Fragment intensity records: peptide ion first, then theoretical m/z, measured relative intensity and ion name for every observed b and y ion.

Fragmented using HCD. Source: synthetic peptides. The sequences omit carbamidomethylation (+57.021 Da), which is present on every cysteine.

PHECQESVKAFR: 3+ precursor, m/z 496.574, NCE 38
175.119 (I=390) y1
235.119 (I=729) b2
261.163 (I=100) y4(2+)
310.698 (I=30) y5(2+)
322.187 (I=230) y2
326.629 (I=30) b5(2+)
354.214 (I=80) y6(2+)
364.162 (I=120) b3
391.150 (I=20) b6(2+)
393.224 (I=829) y3
418.735 (I=20) y7(2+)
521.319 (I=999) y4
524.192 (I=110) b4
562.779 (I=100) y9(2+)
620.388 (I=350) y5
627.301 (I=100) y10(2+)
652.251 (I=120) b5
695.830 (I=160) y11(2+)
707.420 (I=559) y6
781.293 (I=80) b6
836.462 (I=310) y7
868.325 (I=50) b7
964.521 (I=180) y8
1124.552 (I=150) y9
1253.594 (I=90) y10

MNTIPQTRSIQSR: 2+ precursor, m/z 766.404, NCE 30
175.119 (I=384) y1
246.091 (I=423) b2
347.138 (I=999) b3
460.222 (I=77) b4
536.797 (I=384) y9(2+)
590.326 (I=77) y5
593.339 (I=211) y10(2+)
643.862 (I=77) y11(2+)
942.483 (I=58) b8
1072.586 (I=307) y9
1270.657 (I=77) b11
1357.689 (I=154) b12